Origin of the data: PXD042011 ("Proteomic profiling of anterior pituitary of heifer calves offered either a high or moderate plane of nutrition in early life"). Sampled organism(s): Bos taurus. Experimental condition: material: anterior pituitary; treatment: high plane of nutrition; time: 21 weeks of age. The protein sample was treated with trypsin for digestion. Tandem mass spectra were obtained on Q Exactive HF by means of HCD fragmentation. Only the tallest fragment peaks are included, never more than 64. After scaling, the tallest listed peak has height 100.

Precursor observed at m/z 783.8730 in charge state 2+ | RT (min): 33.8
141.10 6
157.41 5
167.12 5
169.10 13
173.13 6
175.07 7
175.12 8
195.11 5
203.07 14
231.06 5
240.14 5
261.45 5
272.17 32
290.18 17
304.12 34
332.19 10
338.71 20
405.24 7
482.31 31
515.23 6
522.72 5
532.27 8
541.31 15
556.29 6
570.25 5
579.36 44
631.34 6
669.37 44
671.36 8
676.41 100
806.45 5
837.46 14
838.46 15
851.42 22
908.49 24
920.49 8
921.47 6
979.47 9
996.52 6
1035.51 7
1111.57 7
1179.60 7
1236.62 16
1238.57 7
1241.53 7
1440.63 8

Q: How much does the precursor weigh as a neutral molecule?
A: 1565.731 Da, i.e. (m/z − 1.00728) × 2.

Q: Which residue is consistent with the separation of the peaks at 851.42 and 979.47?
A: The residue matching the gap of 128.05 is glutamine (Q), residue mass 128.06.

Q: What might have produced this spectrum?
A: DSQGSLQGYVAEGGAK
P(correct): 0.99

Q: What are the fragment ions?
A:
175.07 a2
203.07 b2
332.19 y4
532.27 y6
570.25 b6-H2O
631.34 y7
851.42 y9
979.47 y10
1179.60 y12
1236.62 y13
Looks chimeric with: IVRGDQPAASDSDDDEPPPLPR [z=3] - y1 175.12, y2 272.17, y4 482.31, y5 579.36, b6 669.37, y6 676.41, b9 908.49, y9 1035.51